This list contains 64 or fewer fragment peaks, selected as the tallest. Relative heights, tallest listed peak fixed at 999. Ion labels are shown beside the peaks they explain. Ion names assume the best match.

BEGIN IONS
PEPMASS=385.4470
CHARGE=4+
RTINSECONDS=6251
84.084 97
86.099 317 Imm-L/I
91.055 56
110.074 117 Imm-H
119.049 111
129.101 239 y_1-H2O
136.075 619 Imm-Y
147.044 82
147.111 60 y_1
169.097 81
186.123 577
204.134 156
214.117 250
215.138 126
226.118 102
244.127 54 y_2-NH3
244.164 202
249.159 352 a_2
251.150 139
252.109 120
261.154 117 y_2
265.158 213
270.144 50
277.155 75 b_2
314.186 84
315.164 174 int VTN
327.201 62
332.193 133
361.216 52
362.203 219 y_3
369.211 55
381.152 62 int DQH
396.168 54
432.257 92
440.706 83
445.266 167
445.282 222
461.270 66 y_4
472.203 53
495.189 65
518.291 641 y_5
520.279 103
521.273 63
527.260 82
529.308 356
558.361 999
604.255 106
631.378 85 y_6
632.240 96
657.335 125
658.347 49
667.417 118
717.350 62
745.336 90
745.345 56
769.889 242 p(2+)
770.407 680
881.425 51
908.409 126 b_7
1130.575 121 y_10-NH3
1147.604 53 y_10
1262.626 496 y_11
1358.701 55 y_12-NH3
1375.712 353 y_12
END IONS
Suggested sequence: YIDQHNHIGVTNK
Match confidence: 99%
Modifications: none; Chemical formula: C67H103N21O21; Error: -3.1 ppm; Intensity explained: 42%; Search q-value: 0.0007

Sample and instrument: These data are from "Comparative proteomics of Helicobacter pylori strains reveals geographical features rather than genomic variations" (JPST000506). Experimental condition: organism: Helicobacter pylori. Digestion enzyme: trypsin.